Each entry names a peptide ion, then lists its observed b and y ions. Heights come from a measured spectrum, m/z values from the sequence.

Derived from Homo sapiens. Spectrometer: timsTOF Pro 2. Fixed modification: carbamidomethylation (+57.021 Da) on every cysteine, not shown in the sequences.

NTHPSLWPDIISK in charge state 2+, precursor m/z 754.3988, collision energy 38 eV
mz[353.16] = 630 "b3"
mz[460.31] = 662 "y4"
mz[672.39] = 1000 "y6"
mz[836.40] = 493 "b7"
mz[858.47] = 571 "y7"
mz[1048.48] = 474 "b9"
mz[1155.64] = 364 "y10"
mz[1161.57] = 682 "b10"
mz[1274.65] = 416 "b11"

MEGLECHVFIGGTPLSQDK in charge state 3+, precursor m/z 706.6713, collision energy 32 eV
mz[318.11] = 466 "b3"
mz[344.19] = 807 "y6²⁺"
mz[390.20] = 489 "y3"
mz[429.17] = 1000 "b7²⁺"
mz[477.23] = 818 "y4"
mz[552.24] = 682 "b9²⁺"
mz[560.24] = 710 "b5"
mz[608.78] = 602 "b10²⁺"
mz[687.37] = 636 "y6"
mz[716.32] = 574 "b13²⁺"
mz[720.27] = 62 "b6"
mz[779.89] = 801 "y14²⁺"
mz[788.41] = 415 "y7"
mz[845.44] = 347 "y8"
mz[857.33] = 352 "b7"
mz[902.46] = 585 "y9"
mz[929.46] = 403 "y17²⁺"
mz[956.40] = 443 "b8"
mz[993.98] = 790 "y18²⁺"
mz[1015.54] = 267 "y10"
mz[1103.46] = 500 "b9"
mz[1162.61] = 261 "y11"
mz[1261.68] = 420 "y12"
mz[1398.74] = 438 "y13"

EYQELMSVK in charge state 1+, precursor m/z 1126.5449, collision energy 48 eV
mz[333.21] = 461 "y3"
mz[421.17] = 219 "b3"
mz[464.25] = 1000 "y4"
mz[550.21] = 461 "b4"
mz[577.34] = 161 "y5"
mz[663.30] = 292 "b5"
mz[706.38] = 177 "y6"
mz[794.34] = 161 "b6"

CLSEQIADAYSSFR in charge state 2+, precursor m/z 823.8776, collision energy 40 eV
mz[361.15] = 333 "b3"
mz[409.22] = 442 "y3"
mz[490.20] = 736 "b4"
mz[496.25] = 485 "y4"
mz[618.26] = 645 "b5"
mz[659.31] = 255 "y5"
mz[730.35] = 771 "y6"
mz[731.34] = 520 "b6"
mz[802.38] = 1000 "b7"
mz[845.38] = 485 "y7"
mz[916.42] = 550 "y8"
mz[917.40] = 814 "b8"
mz[988.44] = 433 "b9"
mz[1029.50] = 195 "y9"
mz[1157.56] = 342 "y10"
mz[1286.60] = 190 "y11"
mz[1373.63] = 286 "y12"

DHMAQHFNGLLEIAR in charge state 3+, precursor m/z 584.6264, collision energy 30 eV
mz[253.09] = 718 "b2"
mz[359.24] = 519 "y3"
mz[360.65] = 357 "b6²⁺"
mz[384.13] = 406 "b3"
mz[434.18] = 530 "b7²⁺"
mz[455.17] = 350 "b4"
mz[488.28] = 628 "y4"
mz[491.20] = 568 "b8²⁺"
mz[519.71] = 391 "b9²⁺"
mz[583.23] = 556 "b5"
mz[585.32] = 451 "y10²⁺"
mz[601.37] = 451 "y5"
mz[649.35] = 398 "y11²⁺"
mz[684.87] = 737 "y12²⁺"
mz[697.32] = 41 "b12²⁺"
mz[714.45] = 128 "y6"
mz[720.29] = 365 "b6"
mz[750.39] = 1000 "y13²⁺"
mz[771.47] = 774 "y7"
mz[867.36] = 308 "b7"
mz[885.52] = 722 "y8"
mz[1032.58] = 391 "y9"
mz[1038.42] = 406 "b9"

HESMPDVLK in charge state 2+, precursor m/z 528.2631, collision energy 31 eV
mz[267.11] = 911 "b2"
mz[354.14] = 479 "b3"
mz[485.18] = 488 "b4"
mz[571.34] = 1000 "y5"
mz[697.26] = 507 "b6"
mz[789.42] = 502 "y7"
mz[796.33] = 239 "b7"

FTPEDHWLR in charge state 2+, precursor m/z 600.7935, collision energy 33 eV
mz[346.18] = 808 "b3"
mz[474.28] = 815 "y3"
mz[611.34] = 781 "y4"
mz[726.37] = 753 "y5"
mz[727.30] = 219 "b6"
mz[855.41] = 1000 "y6"
mz[952.46] = 418 "y7"

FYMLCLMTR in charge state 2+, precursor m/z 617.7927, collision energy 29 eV
mz[311.14] = 665 "b2"
mz[407.21] = 707 "y3"
mz[442.18] = 1000 "b3"
mz[520.29] = 796 "y4"
mz[555.26] = 345 "b4"
mz[680.32] = 827 "y5"
mz[715.29] = 691 "b5"
mz[793.41] = 995 "y6"
mz[924.45] = 686 "y7"
mz[1087.51] = 644 "y8"

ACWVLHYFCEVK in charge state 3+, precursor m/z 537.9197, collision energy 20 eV
mz[232.08] = 221 "b2"
mz[384.19] = 247 "b6²⁺"
mz[491.73] = 174 "y7²⁺"
mz[517.22] = 202 "b4"
mz[535.25] = 194 "y4"
mz[539.25] = 134 "b8²⁺"
mz[548.27] = 444 "y8²⁺"
mz[597.80] = 363 "y9²⁺"
mz[630.31] = 138 "b5"
mz[682.32] = 250 "y5"
mz[683.79] = 266 "b10²⁺"
mz[690.84] = 1000 "y10²⁺"
mz[767.37] = 102 "b6"
mz[770.86] = 399 "y11²⁺"
mz[845.39] = 129 "y6"
mz[982.45] = 100 "y7"
mz[1077.50] = 170 "b8"
mz[1095.53] = 41 "y8"
mz[1366.57] = 107 "b10"

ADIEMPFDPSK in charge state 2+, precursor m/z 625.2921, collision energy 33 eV
mz[234.14] = 56 "y2"
mz[300.16] = 55 "b3"
mz[331.20] = 224 "y3"
mz[429.20] = 232 "b4"
mz[446.22] = 102 "y4"
mz[560.24] = 66 "b5"
mz[593.29] = 72 "y5"
mz[690.35] = 1000 "y6"
mz[804.36] = 50 "b7"
mz[821.39] = 359 "y7"
mz[950.43] = 184 "y8"
mz[1063.51] = 33 "y9"
mz[1103.47] = 30 "b10"
mz[1178.54] = 19 "y10"

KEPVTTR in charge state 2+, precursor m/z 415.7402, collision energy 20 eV
mz[276.17] = 489 "y2"
mz[355.20] = 476 "b3"
mz[377.21] = 410 "y3"
mz[476.28] = 352 "y4"
mz[573.34] = 1000 "y5"
mz[702.38] = 459 "y6"

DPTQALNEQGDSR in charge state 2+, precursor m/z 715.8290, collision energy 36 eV
mz[314.13] = 674 "b3"
mz[434.20] = 585 "y4"
mz[442.19] = 637 "b4"
mz[513.23] = 1000 "b5"
mz[562.26] = 452 "y5"
mz[740.36] = 637 "b7"
mz[805.34] = 763 "y7"
mz[869.40] = 519 "b8"
mz[918.43] = 844 "y8"
mz[989.46] = 326 "y9"